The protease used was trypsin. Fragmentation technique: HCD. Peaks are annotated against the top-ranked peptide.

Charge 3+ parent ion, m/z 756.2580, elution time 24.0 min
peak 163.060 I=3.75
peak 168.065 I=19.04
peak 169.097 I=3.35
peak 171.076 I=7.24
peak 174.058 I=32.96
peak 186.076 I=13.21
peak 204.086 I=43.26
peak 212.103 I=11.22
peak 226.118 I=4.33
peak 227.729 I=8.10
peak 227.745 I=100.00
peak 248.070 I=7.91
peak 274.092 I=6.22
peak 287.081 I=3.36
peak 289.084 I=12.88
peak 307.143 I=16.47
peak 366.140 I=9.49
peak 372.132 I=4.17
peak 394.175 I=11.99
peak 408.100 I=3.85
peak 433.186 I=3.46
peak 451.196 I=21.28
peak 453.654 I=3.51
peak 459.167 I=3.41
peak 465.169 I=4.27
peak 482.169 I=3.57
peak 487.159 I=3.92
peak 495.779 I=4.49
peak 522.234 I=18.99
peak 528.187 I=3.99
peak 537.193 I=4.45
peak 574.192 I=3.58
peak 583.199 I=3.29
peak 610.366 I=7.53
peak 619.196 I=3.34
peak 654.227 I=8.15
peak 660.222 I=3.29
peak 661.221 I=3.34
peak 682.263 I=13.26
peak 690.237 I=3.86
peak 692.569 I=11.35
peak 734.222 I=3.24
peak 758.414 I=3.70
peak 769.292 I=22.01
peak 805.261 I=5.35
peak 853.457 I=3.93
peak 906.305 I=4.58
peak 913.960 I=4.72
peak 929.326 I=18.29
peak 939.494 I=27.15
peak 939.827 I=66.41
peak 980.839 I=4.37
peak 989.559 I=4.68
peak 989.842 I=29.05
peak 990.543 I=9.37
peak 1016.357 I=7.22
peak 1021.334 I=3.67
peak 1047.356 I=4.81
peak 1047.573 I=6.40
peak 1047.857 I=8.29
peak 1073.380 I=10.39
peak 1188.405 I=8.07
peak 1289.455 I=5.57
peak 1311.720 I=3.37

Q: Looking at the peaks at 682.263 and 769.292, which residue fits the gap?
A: The match is serine (S): gap 87.029, residue mass 87.032.

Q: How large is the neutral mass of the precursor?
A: 2265.752 Da, obtained as 3 × (m/z − 1.00728).

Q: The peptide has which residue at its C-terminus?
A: Lysine, i.e. K.

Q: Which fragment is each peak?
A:
y2 +C(+57.02)K	307.143
y3 +S	394.175
y4 +G	451.196
y5 +A	522.234
y6 +C(+57.02)	682.263
y7 +S	769.292
y8 +C(+57.02)	929.326
y8²⁺	465.169
y9 +S	1016.357
y10 +G	1073.380
y10²⁺	537.193
y11 +D	1188.405
y12 +T	1289.455
y18²⁺	989.842
y19²⁺ +D	1047.356
b1 +(+42.01)-M	174.058
b2 +D	289.084
y4-H2O	433.186
y10-H2O²⁺	528.187
y18-H2O²⁺	980.839
b4-H2O	482.169
internal PNC(+57.02)	372.132
internal C(+57.02)SC(+57.02)	408.100
internal PNC(+57.02)S	459.167
internal DPNC(+57.02)	487.159
internal PNC(+57.02)SC(+57.02)	619.196
internal PNC(+57.02)SC(+57.02)A	690.237
y19²⁺ isotope	1047.857

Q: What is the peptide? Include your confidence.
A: (+42.01)-MDPNC(+57.02)SC(+57.02)ATDGSC(+57.02)SC(+57.02)AGSC(+57.02)K 99%

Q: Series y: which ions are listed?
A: y2, y3, y4, y5, y6, y7, y8, y9, y10, y11, y12, y18 and y19.